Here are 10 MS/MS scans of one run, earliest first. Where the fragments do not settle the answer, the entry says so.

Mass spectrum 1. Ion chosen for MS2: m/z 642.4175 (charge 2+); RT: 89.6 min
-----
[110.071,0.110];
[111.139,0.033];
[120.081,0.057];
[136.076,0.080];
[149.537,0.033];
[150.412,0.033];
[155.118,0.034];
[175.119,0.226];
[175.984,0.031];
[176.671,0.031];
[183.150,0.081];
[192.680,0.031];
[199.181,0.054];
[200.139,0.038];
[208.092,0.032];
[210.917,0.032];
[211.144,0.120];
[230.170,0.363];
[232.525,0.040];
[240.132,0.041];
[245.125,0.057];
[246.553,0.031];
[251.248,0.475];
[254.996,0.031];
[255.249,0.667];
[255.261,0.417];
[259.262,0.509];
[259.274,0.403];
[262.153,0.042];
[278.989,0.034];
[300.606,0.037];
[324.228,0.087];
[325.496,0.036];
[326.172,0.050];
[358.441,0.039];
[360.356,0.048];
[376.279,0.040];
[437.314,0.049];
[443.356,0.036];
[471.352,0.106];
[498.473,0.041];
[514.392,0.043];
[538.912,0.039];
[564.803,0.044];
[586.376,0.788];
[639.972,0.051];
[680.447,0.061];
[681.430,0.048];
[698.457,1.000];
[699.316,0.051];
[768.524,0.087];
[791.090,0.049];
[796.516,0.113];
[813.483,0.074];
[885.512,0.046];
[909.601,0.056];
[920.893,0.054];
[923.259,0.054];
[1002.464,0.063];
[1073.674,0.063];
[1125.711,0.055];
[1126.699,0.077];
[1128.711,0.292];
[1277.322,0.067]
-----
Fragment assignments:
698.457,y6
586.376,b3
230.170,cleaved tag
175.119,y1
796.516,b5
471.352,b2
768.524,a5
324.228,int PIL
813.483,y7
680.447,y6-H2O
245.125,y2-NH3
909.601,b6
326.172,int LDP
437.314,int PILL
681.430,y6-NH3
262.153,y2
443.356,a2
Sequence: K[TMT6plex]LDPILLSR
Confidence: favoured, 75%
Close rivals: [TMT6plex]-KLDPILLSR, outside chance, 5%; none of these, outside chance, 20%
The peaks do not settle the modification site.
Neutral mass: 1282.820 Da

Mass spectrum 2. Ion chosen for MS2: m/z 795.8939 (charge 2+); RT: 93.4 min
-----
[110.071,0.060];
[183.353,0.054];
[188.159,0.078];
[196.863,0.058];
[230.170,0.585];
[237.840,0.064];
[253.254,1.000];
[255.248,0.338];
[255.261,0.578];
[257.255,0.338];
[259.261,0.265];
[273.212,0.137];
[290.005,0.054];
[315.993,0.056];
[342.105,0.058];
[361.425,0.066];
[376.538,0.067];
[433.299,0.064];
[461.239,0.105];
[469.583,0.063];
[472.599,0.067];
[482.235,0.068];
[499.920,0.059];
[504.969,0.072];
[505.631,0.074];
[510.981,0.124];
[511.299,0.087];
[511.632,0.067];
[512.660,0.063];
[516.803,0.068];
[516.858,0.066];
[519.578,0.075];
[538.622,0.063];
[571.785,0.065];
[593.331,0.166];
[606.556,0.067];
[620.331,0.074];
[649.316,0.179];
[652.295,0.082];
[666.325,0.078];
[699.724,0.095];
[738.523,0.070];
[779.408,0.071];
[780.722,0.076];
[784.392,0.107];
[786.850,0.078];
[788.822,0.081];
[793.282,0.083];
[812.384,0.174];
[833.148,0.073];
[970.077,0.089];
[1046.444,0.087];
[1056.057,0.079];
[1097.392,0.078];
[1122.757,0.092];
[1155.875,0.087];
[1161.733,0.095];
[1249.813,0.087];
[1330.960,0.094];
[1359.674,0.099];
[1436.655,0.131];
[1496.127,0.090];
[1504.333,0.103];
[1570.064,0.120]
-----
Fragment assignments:
230.170,cleaved tag
649.316,b4
812.384,b5
593.331,y3
273.212,a1
784.392,a5
461.239,b2
779.408,y4
433.299,y2
Sequence: [TMT6plex]-AC[Carbamidomethyl]TSYWC[Carbamidomethyl]GK[TMT6plex]
Confidence: favoured, 75%
Close rivals: none of these, outside chance, 25%
Neutral mass: 1589.773 Da

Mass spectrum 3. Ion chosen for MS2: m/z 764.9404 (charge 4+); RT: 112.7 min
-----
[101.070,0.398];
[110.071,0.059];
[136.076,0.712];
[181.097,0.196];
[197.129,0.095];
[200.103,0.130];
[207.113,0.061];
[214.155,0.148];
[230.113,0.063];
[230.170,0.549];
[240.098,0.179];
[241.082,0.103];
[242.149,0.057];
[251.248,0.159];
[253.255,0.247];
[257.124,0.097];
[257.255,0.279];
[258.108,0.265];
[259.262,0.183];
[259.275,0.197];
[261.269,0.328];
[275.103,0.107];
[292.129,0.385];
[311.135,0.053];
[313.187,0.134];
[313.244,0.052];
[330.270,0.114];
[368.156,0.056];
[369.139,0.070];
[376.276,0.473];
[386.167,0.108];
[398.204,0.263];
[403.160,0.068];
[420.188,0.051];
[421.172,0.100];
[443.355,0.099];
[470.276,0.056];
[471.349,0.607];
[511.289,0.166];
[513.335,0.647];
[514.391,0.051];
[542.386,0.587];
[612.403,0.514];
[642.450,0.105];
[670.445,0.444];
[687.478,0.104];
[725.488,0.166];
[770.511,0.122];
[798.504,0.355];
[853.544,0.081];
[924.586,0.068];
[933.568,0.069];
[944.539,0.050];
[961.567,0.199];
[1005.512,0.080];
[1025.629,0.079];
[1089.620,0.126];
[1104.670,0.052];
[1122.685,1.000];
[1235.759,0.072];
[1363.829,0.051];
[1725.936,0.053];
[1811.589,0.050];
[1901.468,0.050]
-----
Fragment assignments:
1122.685,y8
136.076,immonium Y
513.335,y2
471.349,b2
542.386,b3
230.170,cleaved tag
612.403,y3
376.276,y1
670.445,b4
101.070,immonium Q
292.129,int QY
798.504,b5
258.108,int QE
398.204,int PTAQ
961.567,b6
240.098,int QE-H2O
725.488,y4
511.289,int PTAQI
214.155,int QL-CO
313.187,int LAQ
200.103,int AQ
1089.620,b7
770.511,a5
330.270,a1
386.167,int QEQ
642.450,a4
421.172,int YQE
443.355,a2
257.124,int QQ
853.544,y5
1025.629,y7
1235.759,y9
933.568,a6
403.160,int YQE-H2O
924.586,y6
230.113,int QE-CO
110.071,immonium H
242.149,int QL
368.156,int QEQ-H2O
1104.670,y8-H2O
420.188,int QQY
514.391,a3
1363.829,y10
944.539,b6-NH3
Sequence: K[TMT6plex]LAQQYQLAYQEQIPTAQIVHK[TMT6plex]
Confidence: secure, 98%
Formula: C134[13C]8H228N34[15N]2O38
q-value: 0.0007
Source protein: Proteasome subunit alpha type-2 (MGAL_10B088787, A0A8B6EMV2)
Position in protein: 95-116
Neutral mass: 3055.732 Da
Order taken from the database: K1-L2, L8-E12

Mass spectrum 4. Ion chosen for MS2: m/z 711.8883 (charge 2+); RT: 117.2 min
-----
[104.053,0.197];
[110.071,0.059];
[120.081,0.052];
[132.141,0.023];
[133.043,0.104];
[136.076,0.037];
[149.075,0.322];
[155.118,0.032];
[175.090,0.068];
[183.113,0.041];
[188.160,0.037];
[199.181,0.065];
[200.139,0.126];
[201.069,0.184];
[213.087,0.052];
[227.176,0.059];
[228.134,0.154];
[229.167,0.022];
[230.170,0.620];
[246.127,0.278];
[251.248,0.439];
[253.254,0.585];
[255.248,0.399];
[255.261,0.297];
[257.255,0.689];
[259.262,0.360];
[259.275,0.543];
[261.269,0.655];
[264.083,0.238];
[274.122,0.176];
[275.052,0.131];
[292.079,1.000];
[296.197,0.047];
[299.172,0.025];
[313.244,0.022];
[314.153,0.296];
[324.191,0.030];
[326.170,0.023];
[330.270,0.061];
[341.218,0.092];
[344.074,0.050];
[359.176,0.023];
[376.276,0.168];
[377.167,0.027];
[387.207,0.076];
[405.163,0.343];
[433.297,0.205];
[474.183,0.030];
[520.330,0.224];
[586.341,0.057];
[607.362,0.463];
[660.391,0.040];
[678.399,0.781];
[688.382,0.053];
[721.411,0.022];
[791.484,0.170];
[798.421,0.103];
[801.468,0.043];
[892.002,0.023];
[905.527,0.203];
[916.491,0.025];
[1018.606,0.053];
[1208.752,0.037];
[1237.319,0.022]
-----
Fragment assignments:
292.079,b2
678.399,y5
230.170,cleaved tag
607.362,y4
405.163,b3
264.083,a2
520.330,y3
433.297,y2
905.527,y7
104.053,immonium M
791.484,y6
376.276,y1
133.043,immonium C(cam)
341.218,int LLN
387.207,int C[Carbamidomethyl]LL
1018.606,y8
660.391,y5-H2O
377.167,a3
299.172,int NIA
Sequence: MC[Carbamidomethyl]LLNIASSGK[TMT6plex]
Confidence: secure, 99%
Formula: C57[13C]4H108N15[15N]O18S2
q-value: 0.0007
Source protein: Alpha-1,4 glucan phosphorylase (MGAL_10B047227, A0A8B6CW94)
Position in protein: 802-812
Neutral mass: 1421.762 Da
Order taken from the database: M1-C2

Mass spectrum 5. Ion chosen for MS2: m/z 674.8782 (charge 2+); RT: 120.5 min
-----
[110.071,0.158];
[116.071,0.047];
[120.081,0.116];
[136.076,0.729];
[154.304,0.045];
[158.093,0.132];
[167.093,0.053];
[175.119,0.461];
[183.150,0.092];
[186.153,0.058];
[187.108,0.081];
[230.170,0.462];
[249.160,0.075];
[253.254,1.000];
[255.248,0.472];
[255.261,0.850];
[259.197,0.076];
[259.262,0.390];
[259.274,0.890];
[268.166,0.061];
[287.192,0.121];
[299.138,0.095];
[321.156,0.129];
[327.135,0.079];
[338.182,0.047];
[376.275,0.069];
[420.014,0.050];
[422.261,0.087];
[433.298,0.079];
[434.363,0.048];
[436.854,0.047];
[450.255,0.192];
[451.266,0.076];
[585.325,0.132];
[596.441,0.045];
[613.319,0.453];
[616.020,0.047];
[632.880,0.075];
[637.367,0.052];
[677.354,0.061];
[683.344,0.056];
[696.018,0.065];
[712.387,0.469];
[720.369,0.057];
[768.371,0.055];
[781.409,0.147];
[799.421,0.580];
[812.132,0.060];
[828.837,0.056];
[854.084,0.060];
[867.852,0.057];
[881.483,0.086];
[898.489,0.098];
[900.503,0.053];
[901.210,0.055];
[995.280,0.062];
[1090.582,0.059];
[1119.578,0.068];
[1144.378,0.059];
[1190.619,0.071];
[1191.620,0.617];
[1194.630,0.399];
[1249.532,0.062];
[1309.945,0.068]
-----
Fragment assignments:
136.076,immonium Y
799.421,b5
712.387,b4
230.170,cleaved tag
175.119,y1
613.319,b3
450.255,b2
781.409,b5-H2O
158.093,y1-NH3
585.325,a3
321.156,y2-NH3
287.192,b1
898.489,b6
422.261,a2
881.483,y7-H2O
451.266,y3
259.197,a1
637.367,y5
338.182,y2
Sequence: [TMT6plex]-GYYVSVLYR
Confidence: secure, 99%
Formula: C62[13C]4H98N13[15N]O16
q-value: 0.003
Source protein: Mytilin B (Q9Y0B1)
Position in protein: 38-46
Neutral mass: 1347.742 Da
Order taken from the database: none

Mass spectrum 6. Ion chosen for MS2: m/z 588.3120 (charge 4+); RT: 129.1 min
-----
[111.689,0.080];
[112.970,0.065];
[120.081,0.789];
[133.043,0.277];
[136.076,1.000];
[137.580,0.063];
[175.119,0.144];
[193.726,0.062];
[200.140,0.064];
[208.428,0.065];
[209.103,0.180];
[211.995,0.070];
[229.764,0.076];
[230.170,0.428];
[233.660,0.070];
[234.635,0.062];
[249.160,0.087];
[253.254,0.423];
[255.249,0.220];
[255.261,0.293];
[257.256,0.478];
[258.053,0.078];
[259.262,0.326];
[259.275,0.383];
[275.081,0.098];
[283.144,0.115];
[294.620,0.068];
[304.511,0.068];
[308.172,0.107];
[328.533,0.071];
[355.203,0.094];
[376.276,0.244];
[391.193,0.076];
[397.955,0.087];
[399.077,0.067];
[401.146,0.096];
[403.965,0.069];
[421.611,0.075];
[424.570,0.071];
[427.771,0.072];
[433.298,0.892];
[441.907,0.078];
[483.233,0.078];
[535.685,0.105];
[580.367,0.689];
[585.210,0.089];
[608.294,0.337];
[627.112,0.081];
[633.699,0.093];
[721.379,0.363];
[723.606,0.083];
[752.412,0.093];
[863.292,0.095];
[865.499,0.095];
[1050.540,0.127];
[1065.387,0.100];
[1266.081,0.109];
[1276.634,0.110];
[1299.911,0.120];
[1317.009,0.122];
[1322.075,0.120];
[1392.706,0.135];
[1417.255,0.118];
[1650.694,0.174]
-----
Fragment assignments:
136.076,immonium Y
433.298,y2
120.081,immonium F
580.367,y3
230.170,cleaved tag
721.379,b6
608.294,b5
133.043,immonium C(cam)
376.276,y1
209.103,b2
1050.540,b9
308.172,b3
275.081,int C[Carbamidomethyl]N
Sequence: AHVHYIVTEYGIC[Carbamidomethyl]NLFGK[TMT6plex]
Confidence: probable, 90%
Formula: C106[13C]4H165N26[15N]O28S
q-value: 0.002
Neutral mass: 2349.219 Da
Order taken from the database: A1-H2, H4-Y5, V7-E9, Y10-L15

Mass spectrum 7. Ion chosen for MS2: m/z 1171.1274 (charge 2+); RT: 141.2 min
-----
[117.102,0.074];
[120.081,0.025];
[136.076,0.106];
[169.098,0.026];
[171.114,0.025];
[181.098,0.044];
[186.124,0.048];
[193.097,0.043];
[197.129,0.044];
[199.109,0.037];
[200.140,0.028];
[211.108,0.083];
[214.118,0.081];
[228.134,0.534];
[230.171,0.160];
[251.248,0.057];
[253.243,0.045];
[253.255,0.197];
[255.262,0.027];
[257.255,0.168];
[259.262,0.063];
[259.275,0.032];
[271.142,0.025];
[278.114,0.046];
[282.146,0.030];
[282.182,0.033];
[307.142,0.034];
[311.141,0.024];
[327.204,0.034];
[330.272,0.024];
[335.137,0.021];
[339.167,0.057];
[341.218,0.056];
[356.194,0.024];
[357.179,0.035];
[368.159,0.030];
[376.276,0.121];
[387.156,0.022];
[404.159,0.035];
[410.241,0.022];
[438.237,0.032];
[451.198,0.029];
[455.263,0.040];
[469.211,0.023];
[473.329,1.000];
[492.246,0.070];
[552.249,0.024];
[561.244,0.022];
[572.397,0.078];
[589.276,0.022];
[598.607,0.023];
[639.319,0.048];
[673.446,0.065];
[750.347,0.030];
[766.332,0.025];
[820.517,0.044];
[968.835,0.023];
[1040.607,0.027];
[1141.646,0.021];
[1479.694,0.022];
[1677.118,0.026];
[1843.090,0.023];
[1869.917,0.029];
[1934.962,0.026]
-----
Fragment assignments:
473.329,y2
228.134,b2
230.171,cleaved tag
376.276,y1
136.076,immonium Y
211.108,b2-NH3
214.118,int NV
572.397,y3
673.446,y4
341.218,b3
186.124,int NV-CO
278.114,int YN
820.517,y5
197.129,int VP
181.098,int PT-H2O
455.263,b4
199.109,int PT
357.179,int PTTG
327.204,int INV
438.237,b4-NH3
368.159,int GYF
200.140,a2
1040.607,y7
120.081,immonium F
271.142,int NVG
171.114,int PT-CO
356.194,int QIN
311.141,int YF
469.211,int TGYF
335.137,int GYN
1141.646,y8
Sequence: VQINVGGGYNPTTGYFTVPK[TMT6plex]
Confidence: secure, 99%
Formula: C105[13C]4H166N25[15N]O31
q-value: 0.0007
Neutral mass: 2340.240 Da
Order taken from the database: V1-Q2, V5-T12, G14-Y15

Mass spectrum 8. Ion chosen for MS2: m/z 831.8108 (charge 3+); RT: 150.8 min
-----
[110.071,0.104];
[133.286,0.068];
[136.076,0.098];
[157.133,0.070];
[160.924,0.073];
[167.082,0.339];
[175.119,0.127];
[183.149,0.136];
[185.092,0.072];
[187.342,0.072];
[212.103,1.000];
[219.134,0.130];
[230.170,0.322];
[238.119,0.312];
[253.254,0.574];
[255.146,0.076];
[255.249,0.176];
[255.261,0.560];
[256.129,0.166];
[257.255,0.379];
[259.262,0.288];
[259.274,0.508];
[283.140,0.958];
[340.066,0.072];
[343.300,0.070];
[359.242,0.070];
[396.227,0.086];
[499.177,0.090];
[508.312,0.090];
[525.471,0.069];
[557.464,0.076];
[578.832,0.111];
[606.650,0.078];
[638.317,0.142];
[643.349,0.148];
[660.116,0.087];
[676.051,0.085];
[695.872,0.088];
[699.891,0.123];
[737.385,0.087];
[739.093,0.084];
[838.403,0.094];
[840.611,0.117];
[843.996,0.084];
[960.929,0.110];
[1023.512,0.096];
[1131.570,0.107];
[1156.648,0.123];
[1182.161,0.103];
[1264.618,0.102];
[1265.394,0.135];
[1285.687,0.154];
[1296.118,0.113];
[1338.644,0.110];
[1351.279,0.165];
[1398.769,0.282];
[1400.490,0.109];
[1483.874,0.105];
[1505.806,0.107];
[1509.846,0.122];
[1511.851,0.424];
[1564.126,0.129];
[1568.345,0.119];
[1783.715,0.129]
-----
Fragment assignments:
1511.851,b8
230.170,cleaved tag
1398.769,b7
1285.687,b6
643.349,b6^2+
219.134,y2
1156.648,b5
699.891,b7^2+
578.832,b5^2+
110.071,immonium H
136.076,immonium Y
Sequence: [TMT6plex]-K[TMT6plex]H[Carbamidomethyl]PYDELLPSAIPNAISI
Confidence: outside chance, 35%
Close rivals: none of these, favoured, 65%
Neutral mass: 2492.411 Da

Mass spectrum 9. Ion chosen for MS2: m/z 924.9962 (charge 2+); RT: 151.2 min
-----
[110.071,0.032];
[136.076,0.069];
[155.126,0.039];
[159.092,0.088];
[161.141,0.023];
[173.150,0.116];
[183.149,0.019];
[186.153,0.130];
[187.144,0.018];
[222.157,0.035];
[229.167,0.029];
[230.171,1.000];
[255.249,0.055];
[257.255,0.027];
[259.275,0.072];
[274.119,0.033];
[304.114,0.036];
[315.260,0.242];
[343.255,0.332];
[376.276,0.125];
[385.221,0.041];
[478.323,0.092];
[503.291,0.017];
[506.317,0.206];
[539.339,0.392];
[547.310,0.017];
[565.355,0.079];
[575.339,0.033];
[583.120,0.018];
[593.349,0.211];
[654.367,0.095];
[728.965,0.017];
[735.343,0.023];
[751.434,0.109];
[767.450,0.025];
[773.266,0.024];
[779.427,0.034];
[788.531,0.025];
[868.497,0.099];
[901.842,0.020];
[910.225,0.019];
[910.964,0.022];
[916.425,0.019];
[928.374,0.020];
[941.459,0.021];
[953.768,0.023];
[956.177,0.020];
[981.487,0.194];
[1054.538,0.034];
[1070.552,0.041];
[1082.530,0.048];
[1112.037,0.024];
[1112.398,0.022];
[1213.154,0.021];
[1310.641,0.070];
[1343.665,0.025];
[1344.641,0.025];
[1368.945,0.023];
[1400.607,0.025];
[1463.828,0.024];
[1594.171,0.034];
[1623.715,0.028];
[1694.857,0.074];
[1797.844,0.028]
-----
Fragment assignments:
230.171,cleaved tag
539.339,y2
343.255,b1
315.260,a1
593.349,b3
506.317,b2
981.487,b6
376.276,y1
751.434,a4
868.497,y5
654.367,y3
478.323,a2
159.092,immonium W
565.355,a3
1310.641,b9
136.076,immonium Y
1082.530,b7
1070.552,y7
304.114,int SDT
779.427,b4
1054.538,a7
575.339,b3-H2O
274.119,int SW
767.450,y4
1343.665,y9
Sequence: [TMT6plex]-LYSWSDTLDYK[TMT6plex]
Confidence: favoured, 75%
Close rivals: none of these, outside chance, 25%
Neutral mass: 1847.978 Da

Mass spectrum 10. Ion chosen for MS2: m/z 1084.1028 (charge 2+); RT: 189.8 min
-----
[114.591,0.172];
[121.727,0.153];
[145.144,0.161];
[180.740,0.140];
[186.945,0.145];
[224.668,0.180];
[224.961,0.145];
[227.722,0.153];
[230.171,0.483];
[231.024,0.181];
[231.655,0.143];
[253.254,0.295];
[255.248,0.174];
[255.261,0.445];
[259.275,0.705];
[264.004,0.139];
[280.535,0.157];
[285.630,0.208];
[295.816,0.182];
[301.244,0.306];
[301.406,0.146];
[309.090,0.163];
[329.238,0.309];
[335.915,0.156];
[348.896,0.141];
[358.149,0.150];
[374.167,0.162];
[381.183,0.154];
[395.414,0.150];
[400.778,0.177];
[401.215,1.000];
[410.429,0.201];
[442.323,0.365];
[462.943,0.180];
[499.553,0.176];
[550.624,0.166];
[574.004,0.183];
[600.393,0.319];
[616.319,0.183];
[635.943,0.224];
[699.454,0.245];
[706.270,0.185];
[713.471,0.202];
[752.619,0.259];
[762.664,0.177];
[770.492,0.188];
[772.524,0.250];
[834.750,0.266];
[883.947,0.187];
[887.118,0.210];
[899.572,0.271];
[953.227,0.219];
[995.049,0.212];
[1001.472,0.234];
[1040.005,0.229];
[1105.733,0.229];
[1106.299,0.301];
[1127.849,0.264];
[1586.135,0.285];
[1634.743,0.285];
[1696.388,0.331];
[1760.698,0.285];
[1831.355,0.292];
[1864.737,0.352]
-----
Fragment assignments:
401.215,y3
230.171,cleaved tag
442.323,b2
600.393,b4
329.238,b1
301.244,a1
699.454,b5
770.492,b6
Sequence: [TMT6plex]-VLSAVAAINQALDVGDPER
Confidence: favoured, 65%
Close rivals: none of these, outside chance, 35%
Neutral mass: 2166.191 Da

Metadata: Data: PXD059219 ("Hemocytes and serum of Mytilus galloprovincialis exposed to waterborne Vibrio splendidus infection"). The specimen is from Mytilus galloprovincialis. Recorded for this sample: run type: fraction series; material: hemocytes; tmt mix: 5 control and 5 Vibrio splendidus infected pools; fraction: high pH fraction 6. The peptides result from digestion with trypsin. Data acquired on LTQ Orbitrap Elite.